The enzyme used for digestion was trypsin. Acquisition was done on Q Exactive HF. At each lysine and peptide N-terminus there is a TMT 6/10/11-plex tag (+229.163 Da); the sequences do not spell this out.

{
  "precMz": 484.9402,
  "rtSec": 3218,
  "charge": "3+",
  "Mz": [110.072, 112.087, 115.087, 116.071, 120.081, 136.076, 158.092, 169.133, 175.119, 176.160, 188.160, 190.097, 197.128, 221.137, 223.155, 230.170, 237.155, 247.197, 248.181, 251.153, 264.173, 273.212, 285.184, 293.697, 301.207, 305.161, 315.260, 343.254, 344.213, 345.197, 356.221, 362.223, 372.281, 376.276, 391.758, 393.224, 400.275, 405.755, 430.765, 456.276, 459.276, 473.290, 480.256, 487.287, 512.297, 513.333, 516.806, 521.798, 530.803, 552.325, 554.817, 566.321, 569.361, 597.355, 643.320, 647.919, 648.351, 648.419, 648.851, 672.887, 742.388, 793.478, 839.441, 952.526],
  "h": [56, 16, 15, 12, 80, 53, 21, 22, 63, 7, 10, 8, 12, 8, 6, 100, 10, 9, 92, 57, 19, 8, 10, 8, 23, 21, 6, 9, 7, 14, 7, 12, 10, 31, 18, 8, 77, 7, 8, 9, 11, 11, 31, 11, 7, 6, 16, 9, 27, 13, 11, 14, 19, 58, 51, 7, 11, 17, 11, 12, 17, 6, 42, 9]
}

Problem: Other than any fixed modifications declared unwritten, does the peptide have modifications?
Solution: No.

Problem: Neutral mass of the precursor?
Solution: By the relation M = (m/z − 1.00728) × 3, M is 1451.799 Da.

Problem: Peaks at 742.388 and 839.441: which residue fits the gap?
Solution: The match is proline (P): gap 97.053, residue mass 97.053.

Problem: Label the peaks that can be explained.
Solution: 175.119 y1 +R, 393.224 y3 +AF, 480.256 y4 +S, 643.320 y5 +Y, 742.388 y6 +V, 839.441 y7 +P, 952.526 y8 +I, 554.817 y9²⁺ +R, 345.197 b1 +D, 251.153 b2²⁺ +R, 356.221 b4²⁺ +IP, 405.755 b5²⁺ +V, 487.287 b6²⁺ +Y, 530.803 b7²⁺ +S, 566.321 b8²⁺ +A, 158.092 y1-NH3, 305.161 y2-NH3, 597.355 b3-NH3, 793.478 b5-NH3, 521.798 b7-H2O²⁺, 169.133 int. PV-CO, 197.128 int. PV, 112.087 imm. R-NH3, 120.081 imm. F, 136.076 imm. Y, 230.170 whole tag

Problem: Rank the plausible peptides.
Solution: DRIPVYSAFR, 99%

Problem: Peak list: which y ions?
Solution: y1, y3, y4, y5, y6, y7, y8 and y9.

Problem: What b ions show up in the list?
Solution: b1, b2, b4, b5, b6, b7 and b8.

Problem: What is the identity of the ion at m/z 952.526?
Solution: The ion at m/z 952.526 is y8, corresponding to the last 8 residues (IPVYSAFR), charge 1+.